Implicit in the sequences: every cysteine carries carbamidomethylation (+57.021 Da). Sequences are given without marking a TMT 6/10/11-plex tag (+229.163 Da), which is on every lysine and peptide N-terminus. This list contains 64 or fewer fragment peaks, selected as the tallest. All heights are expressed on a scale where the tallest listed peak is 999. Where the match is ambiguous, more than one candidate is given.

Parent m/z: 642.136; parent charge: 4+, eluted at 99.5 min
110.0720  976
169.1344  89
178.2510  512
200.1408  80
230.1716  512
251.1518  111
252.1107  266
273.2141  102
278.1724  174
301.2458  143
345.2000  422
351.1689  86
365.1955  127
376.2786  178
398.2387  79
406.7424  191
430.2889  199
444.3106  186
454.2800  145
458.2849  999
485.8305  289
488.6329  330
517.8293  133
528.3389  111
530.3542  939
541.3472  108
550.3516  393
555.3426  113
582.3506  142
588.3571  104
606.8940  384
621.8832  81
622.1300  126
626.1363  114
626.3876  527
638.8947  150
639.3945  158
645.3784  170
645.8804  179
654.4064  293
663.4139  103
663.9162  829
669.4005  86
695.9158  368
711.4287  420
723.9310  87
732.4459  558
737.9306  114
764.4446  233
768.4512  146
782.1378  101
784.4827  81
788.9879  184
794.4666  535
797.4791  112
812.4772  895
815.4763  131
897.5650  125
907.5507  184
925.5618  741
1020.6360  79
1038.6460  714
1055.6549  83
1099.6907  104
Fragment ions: H immonium (110.0720), intact tag (230.1716), LH internal (251.1518), HN internal (252.1107), b1 (345.2000), LHN internal (365.1955), y1 (376.2786), a2 (430.2889), y4 2+ (444.3106), b2 (458.2849), y5-CH4SO 2+ (485.8305), y5 2+ (517.8293), y3 (530.3542), y6-CH4SO 2+ (550.3516), b3 (555.3426), y6 2+ (582.3506), b9 2+ (588.3571), y7-CH4SO 2+ (606.8940), prec-CH4SO 4+ (626.1363), y7 2+ (638.8947), y7 2+ 13C (639.3945), b10 2+ (645.3784), b10 2+ 13C (645.8804), b4 (654.4064), y8-CH4SO 2+ (663.9162), y8 2+ (695.9158), b5 (711.4287), y9-CH4SO 2+ (732.4459), y9 2+ (764.4446), a6 (784.4827), b6-H2O (794.4666), b6 (812.4772), a7 (897.5650), b7-H2O (907.5507), b7 (925.5618), b8-H2O (1020.6360), b8 (1038.6460), y6-CH4SO (1099.6907)
Hits:
  N[Deamidated]IPVGTLLHNIEM[Oxidation]KPGK [high, 99%]
PTMs: deamidation on N1 and oxidation on M13
Calculated monoisotopic mass: 2564.4969 Da
Intensity explained: 77%
Source protein: Large ribosomal subunit protein uL2 (rplB, B8G1W9)
Measured neutral mass: 2564.515 Da
Order not fixed by the main ion series: P15-G16

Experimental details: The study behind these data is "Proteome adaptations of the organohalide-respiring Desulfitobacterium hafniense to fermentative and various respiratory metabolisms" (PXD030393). The sample derives from Desulfitobacterium hafniense DCB-2. The digestion used trypsin. Instrument used: Orbitrap Fusion Lumos. Fragmentation used: HCD.